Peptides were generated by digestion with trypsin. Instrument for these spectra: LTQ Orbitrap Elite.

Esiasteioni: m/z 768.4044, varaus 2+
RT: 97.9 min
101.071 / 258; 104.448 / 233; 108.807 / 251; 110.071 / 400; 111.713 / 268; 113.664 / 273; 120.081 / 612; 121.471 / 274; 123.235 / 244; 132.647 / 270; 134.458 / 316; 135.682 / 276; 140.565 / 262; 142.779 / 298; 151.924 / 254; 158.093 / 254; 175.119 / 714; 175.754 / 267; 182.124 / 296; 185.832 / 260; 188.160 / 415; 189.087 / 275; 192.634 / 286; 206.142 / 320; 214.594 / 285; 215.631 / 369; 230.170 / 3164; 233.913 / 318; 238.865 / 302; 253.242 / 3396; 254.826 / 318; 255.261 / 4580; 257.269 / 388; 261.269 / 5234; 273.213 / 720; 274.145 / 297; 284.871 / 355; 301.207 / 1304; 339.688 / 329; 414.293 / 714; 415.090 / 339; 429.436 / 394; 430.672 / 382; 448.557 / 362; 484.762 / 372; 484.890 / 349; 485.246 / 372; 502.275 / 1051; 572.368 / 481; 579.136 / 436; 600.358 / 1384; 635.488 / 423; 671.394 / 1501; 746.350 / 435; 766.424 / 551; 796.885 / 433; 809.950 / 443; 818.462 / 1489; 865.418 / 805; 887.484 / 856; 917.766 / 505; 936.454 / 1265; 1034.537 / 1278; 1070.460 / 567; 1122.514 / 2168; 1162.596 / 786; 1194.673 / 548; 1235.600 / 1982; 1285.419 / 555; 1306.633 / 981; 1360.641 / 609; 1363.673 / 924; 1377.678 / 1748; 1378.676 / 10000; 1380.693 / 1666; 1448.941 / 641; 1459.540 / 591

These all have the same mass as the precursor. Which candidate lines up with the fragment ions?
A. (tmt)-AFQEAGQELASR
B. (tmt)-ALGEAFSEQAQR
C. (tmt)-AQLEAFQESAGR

B, which is (tmt)-ALGEAFSEQAQR.

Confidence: confident
Peak labels:
175.119 y1 +R
502.275 y4 +QAQ
865.418 y7 +FSE
936.454 y8 +A
1122.514 y10 +GE
1235.600 y11 +L
301.207 b1 +(tmt)-A
414.293 b2 +L
600.358 b4 +GE
671.394 b5 +A
818.462 b6 +F
1034.537 b8 +SE
1162.596 b9 +Q
158.093 y1-NH3
485.246 y4-NH3
887.484 b7-H2O
273.213 a1
101.071 immonium Q
120.081 immonium F
230.170 cleaved tag